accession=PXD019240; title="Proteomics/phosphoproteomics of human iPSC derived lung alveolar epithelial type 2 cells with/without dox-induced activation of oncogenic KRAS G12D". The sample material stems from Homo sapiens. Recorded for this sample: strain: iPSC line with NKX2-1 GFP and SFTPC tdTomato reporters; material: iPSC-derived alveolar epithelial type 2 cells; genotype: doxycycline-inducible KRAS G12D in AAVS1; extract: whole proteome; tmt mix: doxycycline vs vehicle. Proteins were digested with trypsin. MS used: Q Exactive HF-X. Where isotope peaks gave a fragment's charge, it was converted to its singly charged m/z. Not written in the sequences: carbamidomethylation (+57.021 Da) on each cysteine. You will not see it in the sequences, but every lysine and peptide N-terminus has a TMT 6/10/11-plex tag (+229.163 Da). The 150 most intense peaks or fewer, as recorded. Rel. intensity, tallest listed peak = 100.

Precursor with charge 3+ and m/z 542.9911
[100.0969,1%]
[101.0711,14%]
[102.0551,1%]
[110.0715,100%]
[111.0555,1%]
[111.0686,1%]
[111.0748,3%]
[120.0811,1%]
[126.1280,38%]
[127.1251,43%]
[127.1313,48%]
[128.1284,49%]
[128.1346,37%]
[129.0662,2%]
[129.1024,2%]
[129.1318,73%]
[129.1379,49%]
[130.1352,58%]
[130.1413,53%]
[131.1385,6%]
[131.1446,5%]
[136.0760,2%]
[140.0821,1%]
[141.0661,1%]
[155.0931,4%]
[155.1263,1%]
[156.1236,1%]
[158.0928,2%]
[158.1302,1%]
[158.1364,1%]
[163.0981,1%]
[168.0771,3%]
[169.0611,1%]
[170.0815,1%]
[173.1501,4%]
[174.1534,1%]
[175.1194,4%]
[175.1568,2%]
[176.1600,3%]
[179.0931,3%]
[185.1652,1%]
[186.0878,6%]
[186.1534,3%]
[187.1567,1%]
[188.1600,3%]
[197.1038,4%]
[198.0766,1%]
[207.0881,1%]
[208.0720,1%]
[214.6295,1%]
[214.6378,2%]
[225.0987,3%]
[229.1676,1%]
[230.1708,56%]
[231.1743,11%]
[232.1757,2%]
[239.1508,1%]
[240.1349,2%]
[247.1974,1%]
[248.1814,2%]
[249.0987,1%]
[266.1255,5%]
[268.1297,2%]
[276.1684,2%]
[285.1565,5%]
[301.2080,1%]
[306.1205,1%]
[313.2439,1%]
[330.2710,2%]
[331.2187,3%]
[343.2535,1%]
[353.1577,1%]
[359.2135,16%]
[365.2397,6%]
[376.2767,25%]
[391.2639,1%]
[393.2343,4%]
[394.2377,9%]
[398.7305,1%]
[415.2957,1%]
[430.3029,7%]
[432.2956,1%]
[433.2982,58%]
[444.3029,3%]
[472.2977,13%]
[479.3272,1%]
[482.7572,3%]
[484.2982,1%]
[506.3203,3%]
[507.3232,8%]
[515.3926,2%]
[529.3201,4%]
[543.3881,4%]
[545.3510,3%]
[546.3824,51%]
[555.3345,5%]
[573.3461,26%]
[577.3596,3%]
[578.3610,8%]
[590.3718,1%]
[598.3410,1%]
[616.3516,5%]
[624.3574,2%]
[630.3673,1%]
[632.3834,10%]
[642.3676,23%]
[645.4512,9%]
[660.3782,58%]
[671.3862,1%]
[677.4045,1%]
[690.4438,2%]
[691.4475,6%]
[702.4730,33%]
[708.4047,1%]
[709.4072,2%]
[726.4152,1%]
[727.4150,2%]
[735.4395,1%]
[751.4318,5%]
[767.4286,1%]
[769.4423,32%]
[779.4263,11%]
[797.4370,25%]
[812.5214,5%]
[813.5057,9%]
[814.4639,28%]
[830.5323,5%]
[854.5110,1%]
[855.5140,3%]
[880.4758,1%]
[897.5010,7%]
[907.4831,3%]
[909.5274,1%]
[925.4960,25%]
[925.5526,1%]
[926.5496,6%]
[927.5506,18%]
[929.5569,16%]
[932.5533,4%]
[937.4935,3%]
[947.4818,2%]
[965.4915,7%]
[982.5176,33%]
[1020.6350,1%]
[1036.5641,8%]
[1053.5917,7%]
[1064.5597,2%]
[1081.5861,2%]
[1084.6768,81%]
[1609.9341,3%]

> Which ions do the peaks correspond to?
* 376.2767 = y1
* 433.2982 = y2
* 546.3824 = y3
* 645.4512 = y4
* 702.4730 = y5
* 830.5323 = y6
* 484.2982 = y7^2
* 359.2135 = b1
* 472.2977 = b2
* 573.3461 = b3
* 660.3782 = b4
* 797.4370 = b5
* 925.4960 = b6
* 982.5176 = b7
* 1081.5861 = b8
* 813.5057 = y6-NH3
* 555.3345 = b3-H2O
* 642.3676 = b4-H2O
* 779.4263 = b5-H2O
* 907.4831 = b6-H2O
* 965.4915 = b7-NH3
* 482.7572 = b7-H2O^2
* 1064.5597 = b8-NH3
* 331.2187 = a1
* 444.3029 = a2
* 545.3510 = a3
* 632.3834 = a4
* 769.4423 = a5
* 897.5010 = a6
* 1053.5917 = a8
* 158.0928 = int QG-CO
* 186.0878 = int QG
* 197.1038 = int SH-CO
* 207.0881 = int SH-H2O
* 225.0987 = int SH
* 266.1255 = int HQ
* 285.1565 = int QGV
* 353.1577 = int SHQ
* 101.0711 = immonium Q
* 102.0551 = immonium E
* 110.0715 = immonium H
* 230.1708 = intact tag
* 126.1280 = reporter
* 127.1251 = reporter
* 127.1313 = reporter
* 128.1284 = reporter
* 128.1346 = reporter
* 129.1318 = reporter
* 129.1379 = reporter
* 130.1352 = reporter
* 130.1413 = reporter
* 131.1385 = reporter
* 131.1446 = reporter
* 111.0748 = immonium H iso1
* 231.1743 = intact tag iso1
* 232.1757 = intact tag iso2

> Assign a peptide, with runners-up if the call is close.
ELTSHQGVLGK
Certainty: almost certain